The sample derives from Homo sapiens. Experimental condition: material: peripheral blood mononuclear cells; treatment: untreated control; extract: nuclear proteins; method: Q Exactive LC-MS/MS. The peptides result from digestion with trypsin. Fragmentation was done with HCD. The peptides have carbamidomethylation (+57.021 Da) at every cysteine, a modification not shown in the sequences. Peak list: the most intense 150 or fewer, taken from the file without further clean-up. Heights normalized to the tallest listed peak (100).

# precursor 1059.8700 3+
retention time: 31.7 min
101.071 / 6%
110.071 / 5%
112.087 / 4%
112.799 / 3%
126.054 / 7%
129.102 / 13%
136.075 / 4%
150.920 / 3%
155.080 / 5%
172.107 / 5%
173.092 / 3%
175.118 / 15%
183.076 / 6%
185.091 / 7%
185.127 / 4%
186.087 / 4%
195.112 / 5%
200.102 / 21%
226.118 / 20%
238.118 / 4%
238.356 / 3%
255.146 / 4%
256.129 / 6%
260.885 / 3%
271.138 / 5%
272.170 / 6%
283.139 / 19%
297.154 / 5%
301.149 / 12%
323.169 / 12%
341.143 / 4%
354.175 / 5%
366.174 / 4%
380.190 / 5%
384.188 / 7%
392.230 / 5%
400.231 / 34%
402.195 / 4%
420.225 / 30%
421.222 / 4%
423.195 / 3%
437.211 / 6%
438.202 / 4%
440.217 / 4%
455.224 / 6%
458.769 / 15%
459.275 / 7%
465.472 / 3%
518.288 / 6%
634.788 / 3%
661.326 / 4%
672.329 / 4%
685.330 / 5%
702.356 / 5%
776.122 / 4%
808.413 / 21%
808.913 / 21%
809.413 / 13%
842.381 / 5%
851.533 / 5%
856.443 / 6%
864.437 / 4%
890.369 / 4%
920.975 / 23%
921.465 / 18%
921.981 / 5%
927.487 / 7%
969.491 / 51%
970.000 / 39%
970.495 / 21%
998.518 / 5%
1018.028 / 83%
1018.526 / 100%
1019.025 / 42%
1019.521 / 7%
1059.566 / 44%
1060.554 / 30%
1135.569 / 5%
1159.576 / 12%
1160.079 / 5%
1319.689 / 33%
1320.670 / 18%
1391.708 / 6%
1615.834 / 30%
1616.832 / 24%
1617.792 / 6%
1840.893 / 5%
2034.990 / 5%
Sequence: AQTTAQASTPGQPPPQPQAPSHAAGQSALPQR picked at isotope +1
Match confidence: 80%
Close rivals: AQTTAQASTPGQ(+0.98)PPPQPQAPSHAAGQSALPQR (confidence 10%)
Taxon: Homo sapiens | Precursor neutral mass: 3176.588 Da (M+1 peak)
Labelled peaks for the leading candidate: 101.071 = immonium Q, 110.071 = immonium H, 112.087 = immonium R-NH3, 155.080 = internal-PG, 172.107 = a2, 173.092 = internal-TA, 175.118 = y1, 183.076 = b2-NH3, 185.091 = internal-PS, 185.127 = internal-AL, 186.087 = internal-GQ, 195.112 = internal-PP, 200.102 = b2, 226.118 = internal-QP, 238.118 = internal-TPG-H2O, 256.129 = internal-TPG, 271.138 = internal-AQA, 283.139 = b3-H2O, 297.154 = internal-PQA, 301.149 = b3, 323.169 = internal-QPP, 354.175 = internal-QPQ, 380.190 = internal-PGQP, 384.188 = b4-H2O, 400.231 = y3, 402.195 = b4, 420.225 = y8-NH3++, 455.224 = b5-H2O, 672.329 = b7, 808.413 = y16++, 808.913 = y16++ isotope, 809.413 = y16++ 2nd isotope, 842.381 = b9-H2O, 856.443 = y8, 920.975 = y18++, 927.487 = y9, 969.491 = y19++, 970.000 = y19++ isotope, 970.495 = y19++ 2nd isotope, 998.518 = y10, 1018.028 = y20++, 1018.526 = y20++ isotope, 1019.025 = y20++ 2nd isotope, 1019.521 = y20++ 3rd isotope, 1319.689 = y13, 1615.834 = y16, 1616.832 = y16 isotope, 1840.893 = b19-NH3